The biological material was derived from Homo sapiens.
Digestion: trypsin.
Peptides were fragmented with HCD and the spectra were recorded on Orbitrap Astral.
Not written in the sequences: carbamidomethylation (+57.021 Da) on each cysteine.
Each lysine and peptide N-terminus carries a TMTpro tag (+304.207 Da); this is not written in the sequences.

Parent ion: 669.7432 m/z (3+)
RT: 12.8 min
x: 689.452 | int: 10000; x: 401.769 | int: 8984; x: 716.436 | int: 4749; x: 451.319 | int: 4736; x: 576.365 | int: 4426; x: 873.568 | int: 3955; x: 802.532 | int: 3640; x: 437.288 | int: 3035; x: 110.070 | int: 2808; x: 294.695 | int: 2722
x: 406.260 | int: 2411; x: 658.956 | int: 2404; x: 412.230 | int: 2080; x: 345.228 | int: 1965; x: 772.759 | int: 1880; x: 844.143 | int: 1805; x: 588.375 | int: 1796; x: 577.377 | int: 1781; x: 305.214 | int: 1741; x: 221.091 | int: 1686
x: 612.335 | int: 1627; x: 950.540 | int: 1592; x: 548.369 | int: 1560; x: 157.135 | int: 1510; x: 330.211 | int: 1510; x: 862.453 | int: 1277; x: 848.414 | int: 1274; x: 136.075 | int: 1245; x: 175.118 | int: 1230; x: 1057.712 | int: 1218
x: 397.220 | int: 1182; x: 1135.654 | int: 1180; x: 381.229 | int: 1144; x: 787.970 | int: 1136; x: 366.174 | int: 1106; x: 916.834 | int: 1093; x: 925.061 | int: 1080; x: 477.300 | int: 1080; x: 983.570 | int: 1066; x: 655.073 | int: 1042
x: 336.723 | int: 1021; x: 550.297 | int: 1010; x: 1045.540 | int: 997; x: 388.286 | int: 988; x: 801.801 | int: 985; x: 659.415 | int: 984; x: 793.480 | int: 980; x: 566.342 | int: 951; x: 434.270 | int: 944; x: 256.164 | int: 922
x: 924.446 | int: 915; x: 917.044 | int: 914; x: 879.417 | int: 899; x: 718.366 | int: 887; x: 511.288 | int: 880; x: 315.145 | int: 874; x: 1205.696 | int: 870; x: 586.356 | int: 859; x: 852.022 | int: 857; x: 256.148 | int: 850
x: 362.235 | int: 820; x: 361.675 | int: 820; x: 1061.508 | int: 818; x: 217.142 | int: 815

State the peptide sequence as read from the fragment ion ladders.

Precursor record: m/z 669.7432 | charge 3+ | neutral mass 2006.208 Da.

y series from the C-terminal end, starting value H2O + H+ (19.018):
y1 451.319: +432.301 = K(+304.21)
y2 588.375: +137.056 = H
y3 659.415: +71.040 = A
y4 716.436: +57.021 = G
y6 950.540: +234.104 = a gap that fits A + Y, or F + S, or H + P (order open)
y ion 1205.696: +255.156 = a gap that fits R + V (order open)
How far from the last y ion to MH+? 801.52 = residues not identified by this step

Reading the b ions from the N-terminus, with a proton (1.007) as the start:
b1 406.260: +405.253 = T with the terminal +304.21
b2 477.300: +71.040 = A
b3 576.365: +99.065 = V
b4 689.452: +113.087 = L/I
b5 802.532: +113.080 = L/I
b6 873.568: +71.036 = A

Given the precursor mass, the b ion at 873.568 and the y ion at 950.540 break bonds that are 184.11 apart: a gap that fits A + L/I (order open)

Putting the steps together: TAVLLA<gap 184.11><gap 234.104>GAHK. This is not a full sequence. L stands for leucine or isoleucine, which have the same mass.

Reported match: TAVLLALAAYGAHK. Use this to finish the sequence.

184.11 = LA (calculated 184.121)
234.104 = AY (calculated 234.100)
Its calculated mass is 2006.217 Da, and the precursor gives 2006.208.

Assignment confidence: 99%
Peak labels:
- 451.319: y1
- 588.375: y2
- 294.695: y2++
- 659.415: y3
- 330.211: y3++
- 716.436: y4
- 950.540: y6
- 511.288: y7++
- 1205.696: y9
- 406.260: b1
- 477.300: b2
- 576.365: b3
- 689.452: b4
- 802.532: b5
- 873.568: b6
- 548.369: a3
- 221.091: int. YG
- 256.164: int. ALA
- 110.070: imm. H
- 136.075: imm. Y
- 305.214: cleaved tag